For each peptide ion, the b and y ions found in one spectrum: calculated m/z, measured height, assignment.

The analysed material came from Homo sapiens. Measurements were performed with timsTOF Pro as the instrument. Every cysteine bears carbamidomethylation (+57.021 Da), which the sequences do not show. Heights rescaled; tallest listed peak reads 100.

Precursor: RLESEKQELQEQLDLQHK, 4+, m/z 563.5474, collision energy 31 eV
270.192 | 60 "b2"
284.172 | 34 "y2"
308.158 | 35 "b5^2+"
399.235 | 64 "b3"
412.230 | 45 "y3"
436.235 | 55 "b7^2+"
486.267 | 39 "b4"
500.757 | 71 "b8^2+"
525.314 | 41 "y4"
557.299 | 70 "b9^2+"
615.310 | 68 "b5"
621.328 | 91 "b10^2+"
640.341 | 100 "y5"
685.849 | 48 "b11^2+"
743.405 | 89 "b6"
753.425 | 57 "y6"
871.463 | 21 "b7"
881.484 | 40 "y7"
1000.506 | 31 "b8"
1010.527 | 29 "y8"
1113.590 | 43 "b9"

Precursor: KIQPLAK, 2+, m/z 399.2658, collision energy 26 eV
218.150 | 100 "y2"
331.234 | 65 "y3"
370.245 | 61 "b3"
428.287 | 43 "y4"
467.298 | 46 "b4"
556.345 | 66 "y5"
580.382 | 44 "b5"
669.429 | 56 "y6"

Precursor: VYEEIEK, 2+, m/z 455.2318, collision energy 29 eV
389.239 | 70 "y3"
518.282 | 65 "y4"
634.308 | 52 "b5"
647.325 | 100 "y5"
810.388 | 78 "y6"

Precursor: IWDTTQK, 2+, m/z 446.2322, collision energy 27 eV
275.171 | 29 "y2"
300.171 | 32 "b2"
376.219 | 44 "y3"
477.267 | 37 "y4"
592.294 | 32 "y5"
778.373 | 100 "y6"

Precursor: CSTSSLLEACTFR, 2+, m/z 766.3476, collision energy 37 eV
248.070 | 12 "b2"
322.187 | 31 "y2"
349.118 | 17 "b3"
423.235 | 46 "y3"
436.150 | 21 "b4"
523.182 | 20 "b5"
583.266 | 22 "y4"
636.266 | 26 "b6"
654.303 | 78 "y5"
749.350 | 15 "b7"
783.345 | 61 "y6"
878.392 | 9 "b8"
896.429 | 100 "y7"
949.430 | 10 "b9"
1009.514 | 47 "y8"
1096.546 | 89 "y9"
1109.460 | 6 "b10"
1183.578 | 37 "y10"
1284.625 | 21 "y11"
1371.657 | 6 "y12"

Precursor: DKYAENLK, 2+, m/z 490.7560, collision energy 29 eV
260.197 | 48 "y2"
374.240 | 59 "y3"
407.193 | 50 "b3"
503.282 | 19 "y4"
574.320 | 96 "y5"
607.272 | 36 "b5"
721.315 | 80 "b6"
737.383 | 100 "y6"

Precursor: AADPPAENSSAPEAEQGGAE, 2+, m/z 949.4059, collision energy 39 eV
461.199 | 50 "y5"
523.251 | 82 "b6"
590.242 | 49 "y6"
652.294 | 50 "b7"
766.337 | 69 "b8"
790.321 | 43 "y8"
853.369 | 100 "b9"
887.374 | 51 "y9"
940.401 | 28 "b10"
958.411 | 54 "y10"
1011.438 | 61 "b11"
1246.518 | 41 "y13"
1308.570 | 30 "b14"
1565.671 | 50 "b16"

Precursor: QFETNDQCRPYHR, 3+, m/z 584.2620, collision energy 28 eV
276.134 | 43 "b2"
475.241 | 16 "y3"
508.746 | 64 "y7^2+"
566.259 | 75 "y8^2+"
572.294 | 44 "y4"
623.281 | 70 "y9^2+"
673.805 | 52 "y10^2+"
735.294 | 40 "b6"
738.326 | 100 "y11^2+"
811.860 | 40 "y12^2+"

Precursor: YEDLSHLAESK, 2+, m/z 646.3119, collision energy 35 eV
293.113 | 100 "b2"
408.140 | 72 "b3"
434.225 | 73 "y4"
521.224 | 42 "b4"
547.309 | 99 "y5"
684.367 | 91 "y6"
745.315 | 51 "b6"
771.400 | 63 "y7"
858.399 | 59 "b7"
884.484 | 34 "y8"
929.436 | 31 "b8"
999.511 | 64 "y9"
1058.479 | 61 "b9"
1128.553 | 47 "y10"
1145.511 | 38 "b10"